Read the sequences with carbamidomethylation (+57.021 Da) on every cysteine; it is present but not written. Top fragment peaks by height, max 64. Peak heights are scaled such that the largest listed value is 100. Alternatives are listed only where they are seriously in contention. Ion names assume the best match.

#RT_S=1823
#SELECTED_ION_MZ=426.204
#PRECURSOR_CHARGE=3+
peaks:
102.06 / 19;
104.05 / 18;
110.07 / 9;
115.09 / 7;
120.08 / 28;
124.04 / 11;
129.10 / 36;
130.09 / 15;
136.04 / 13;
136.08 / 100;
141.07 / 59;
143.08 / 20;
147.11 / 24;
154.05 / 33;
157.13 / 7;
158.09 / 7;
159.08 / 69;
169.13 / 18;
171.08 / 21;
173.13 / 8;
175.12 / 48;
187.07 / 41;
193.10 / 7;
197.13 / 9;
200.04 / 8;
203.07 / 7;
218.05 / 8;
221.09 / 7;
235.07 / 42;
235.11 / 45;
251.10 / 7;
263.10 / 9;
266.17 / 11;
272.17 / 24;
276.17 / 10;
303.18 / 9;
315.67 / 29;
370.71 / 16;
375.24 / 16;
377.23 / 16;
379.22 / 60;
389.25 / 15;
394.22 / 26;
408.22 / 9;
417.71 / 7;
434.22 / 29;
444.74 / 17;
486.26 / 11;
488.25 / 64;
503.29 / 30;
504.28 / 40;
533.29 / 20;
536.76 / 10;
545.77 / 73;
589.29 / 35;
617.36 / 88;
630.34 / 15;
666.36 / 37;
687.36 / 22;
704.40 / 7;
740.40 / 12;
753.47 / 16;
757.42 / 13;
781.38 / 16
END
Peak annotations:
m/z 175.12: y1 +R
m/z 266.17: y4++ +SLR
m/z 757.42: y6 +PE
m/z 379.22: y6++
m/z 444.74: y7++ +M
m/z 488.25: y8++ +S
m/z 545.77: y9++ +D
m/z 187.07: b2 +GE
m/z 158.09: y1-NH3
m/z 740.40: y6-NH3
m/z 370.71: y6-NH3++
m/z 536.76: y9-H2O++
m/z 159.08: a2
m/z 486.26: internal-ESLR
m/z 102.06: imm(E)
m/z 104.05: imm(M)
Proposed peptides:
1) GEDSMPESLRR (99%)
Mods: none
Elemental formula: C50H85N17O20S
Theoretical neutral mass: 1275.5877 Da
Cleavages seen: 6 of 10
Protein: UDP-glucose 4-epimerase (Gale, Q8R059)
Taxon: Mus musculus
Measured neutral mass: 1275.590 Da
Stretches of unproven order: G1-E2, P6-E7, S8-R10

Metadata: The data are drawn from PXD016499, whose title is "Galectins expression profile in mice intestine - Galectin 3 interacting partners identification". In terms of species, the sample is from Mus musculus. Conditions of this sample: strain: C57BL/6; material: jejunum enterocytes. Cleavage enzyme: trypsin. Method used for fragmentation: HCD.